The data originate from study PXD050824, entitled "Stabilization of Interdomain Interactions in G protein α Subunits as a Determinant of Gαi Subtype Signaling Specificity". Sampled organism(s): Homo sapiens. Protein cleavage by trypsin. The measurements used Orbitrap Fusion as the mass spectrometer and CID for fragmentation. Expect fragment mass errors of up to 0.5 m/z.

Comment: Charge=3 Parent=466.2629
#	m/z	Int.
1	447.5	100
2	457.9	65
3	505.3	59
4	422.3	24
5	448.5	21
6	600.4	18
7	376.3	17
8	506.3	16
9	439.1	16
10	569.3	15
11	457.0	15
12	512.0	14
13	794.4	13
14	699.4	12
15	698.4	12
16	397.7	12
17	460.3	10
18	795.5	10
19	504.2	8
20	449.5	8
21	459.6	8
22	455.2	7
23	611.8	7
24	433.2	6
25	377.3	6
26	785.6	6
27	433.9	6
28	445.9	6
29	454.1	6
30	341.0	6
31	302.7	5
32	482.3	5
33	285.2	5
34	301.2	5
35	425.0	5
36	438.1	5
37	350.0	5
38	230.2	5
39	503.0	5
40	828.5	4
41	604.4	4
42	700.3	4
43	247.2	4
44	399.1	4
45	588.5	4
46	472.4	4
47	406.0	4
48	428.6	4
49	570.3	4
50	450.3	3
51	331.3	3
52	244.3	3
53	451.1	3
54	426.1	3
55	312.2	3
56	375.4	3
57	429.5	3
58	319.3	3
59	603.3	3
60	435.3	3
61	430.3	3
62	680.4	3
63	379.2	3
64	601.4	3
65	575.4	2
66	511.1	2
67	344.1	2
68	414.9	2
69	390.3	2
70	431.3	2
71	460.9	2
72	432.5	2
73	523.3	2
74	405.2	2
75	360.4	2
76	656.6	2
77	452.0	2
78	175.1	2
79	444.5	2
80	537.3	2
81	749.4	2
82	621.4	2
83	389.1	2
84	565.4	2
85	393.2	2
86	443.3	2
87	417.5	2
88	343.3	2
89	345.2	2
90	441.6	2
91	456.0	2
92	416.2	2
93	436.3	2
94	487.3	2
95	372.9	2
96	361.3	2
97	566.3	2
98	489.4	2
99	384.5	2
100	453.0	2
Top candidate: (tmt)-LEQVESGLHR [90%]
Modified residues: a TMT 6/10/11-plex tag on the N-terminus | Formula: C57[13C]4H102N17[15N]O19 | Monoisotopic mass: 1395.7673 Da | Explained intensity: 22% | Bond coverage: 7 of 9 | Protein: Rho guanine nucleotide exchange factor 40 (ARHGEF40, Q8TER5) | Protein positions: 861-870 | Species: Homo sapiens | Precursor neutral mass: 1395.767 Da | Order not fixed by the main ion series: L1-E2, G7-L8
Ions assigned:
* 457.9 = b(6)^2+
* 600.4 = b(3)
* 569.3 = y(5)
* 699.4 = b(4)
* 698.4 = y(6)
* 460.3 = parent-H2O^3+
* 482.3 = y(4)
* 828.5 = b(5)
* 700.3 = b(4) iso1
* 472.4 = b(2)
* 570.3 = y(5) iso1
* 312.2 = y(2)
* 601.4 = b(3) iso1
* 175.1 = y(1)